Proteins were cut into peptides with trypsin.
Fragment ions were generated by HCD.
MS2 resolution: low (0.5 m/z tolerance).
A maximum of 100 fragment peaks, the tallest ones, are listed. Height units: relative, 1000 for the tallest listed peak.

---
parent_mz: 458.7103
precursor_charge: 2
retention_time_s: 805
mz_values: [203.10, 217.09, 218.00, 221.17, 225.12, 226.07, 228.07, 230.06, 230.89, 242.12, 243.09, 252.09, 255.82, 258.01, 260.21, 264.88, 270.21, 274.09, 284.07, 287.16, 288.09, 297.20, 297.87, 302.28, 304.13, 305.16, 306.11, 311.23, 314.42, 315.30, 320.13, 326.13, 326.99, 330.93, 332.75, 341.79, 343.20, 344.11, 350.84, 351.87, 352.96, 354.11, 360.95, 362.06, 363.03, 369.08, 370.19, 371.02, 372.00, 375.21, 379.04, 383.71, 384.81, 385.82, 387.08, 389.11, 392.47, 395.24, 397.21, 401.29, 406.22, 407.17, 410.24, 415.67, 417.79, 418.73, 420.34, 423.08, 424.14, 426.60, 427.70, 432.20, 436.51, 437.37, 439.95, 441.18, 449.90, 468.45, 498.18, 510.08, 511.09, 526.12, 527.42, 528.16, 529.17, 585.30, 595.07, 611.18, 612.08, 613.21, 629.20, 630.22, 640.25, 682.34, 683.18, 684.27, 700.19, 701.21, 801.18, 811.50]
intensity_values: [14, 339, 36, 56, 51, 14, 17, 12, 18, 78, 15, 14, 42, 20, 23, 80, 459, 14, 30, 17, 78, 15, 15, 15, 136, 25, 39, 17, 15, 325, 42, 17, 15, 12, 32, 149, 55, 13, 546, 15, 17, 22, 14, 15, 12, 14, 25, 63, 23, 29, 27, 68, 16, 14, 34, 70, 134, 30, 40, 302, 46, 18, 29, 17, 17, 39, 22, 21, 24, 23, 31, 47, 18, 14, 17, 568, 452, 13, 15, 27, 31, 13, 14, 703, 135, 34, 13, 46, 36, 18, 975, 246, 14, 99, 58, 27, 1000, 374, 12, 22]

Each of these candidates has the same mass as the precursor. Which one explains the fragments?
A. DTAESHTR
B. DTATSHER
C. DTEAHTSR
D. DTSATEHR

B
Count the b and y ions that match: 9 for A, 15 for B, 7 for C and 10 for D.

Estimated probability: 0.99
Peak assignments: 700.19 -> y6 | 629.20 -> y5 | 528.16 -> y4 | 441.18 -> y3 | 350.84 -> y6++ | 449.90 -> precursor-H2O++ | 701.21 -> y6 13C | 217.09 -> b2 | 315.30 -> y5++ | 401.29 -> y7++ | 630.22 -> y5 13C | 341.79 -> y6-H2O++ | 304.13 -> y2 | 529.17 -> y4 13C | 682.34 -> y6-H2O | 288.09 -> b3 | 389.11 -> b4 | 371.02 -> b4-H2O | 611.18 -> y5-H2O | 424.14 -> y3-NH3 | 372.00 -> b4-H2O 13C